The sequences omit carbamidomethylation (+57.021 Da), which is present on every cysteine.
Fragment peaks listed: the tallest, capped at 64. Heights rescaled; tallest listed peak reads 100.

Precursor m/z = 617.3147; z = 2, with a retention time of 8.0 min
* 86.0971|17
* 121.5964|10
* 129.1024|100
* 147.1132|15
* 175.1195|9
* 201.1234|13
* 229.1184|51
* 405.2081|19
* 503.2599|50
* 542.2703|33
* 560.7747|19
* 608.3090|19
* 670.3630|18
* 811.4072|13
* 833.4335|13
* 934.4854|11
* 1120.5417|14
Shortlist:
  LDATYKHSGNK (prob. 0.99)
Molecular formula: C53H84N16O18; Calculated monoisotopic mass: 1232.6149 Da; Explained intensity: 95%; Backbone bonds with an ion: 8 of 10; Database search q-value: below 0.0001; Species: Nasonia vitripennis; Residues the ladder does not order: S8-N10
Peak assignments:
147.1132 → y1 +K
405.2081 → y4 +SGN
542.2703 → y5 +H
670.3630 → y6 +K
833.4335 → y7 +Y
934.4854 → y8 +T
503.2599 → y9^2+ +A
1120.5417 → y10 +D
560.7747 → y10^2+
229.1184 → b2 +LD
129.1024 → y1-18
811.4072 → b7-18
201.1234 → a2
608.3090 → precursor-18^2+
86.0971 → imm L/I

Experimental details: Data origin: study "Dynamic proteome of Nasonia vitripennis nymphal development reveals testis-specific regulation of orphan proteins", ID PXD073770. Species of origin: Nasonia vitripennis. The proteins were cleaved with trypsin. Acquired on Q Exactive HF.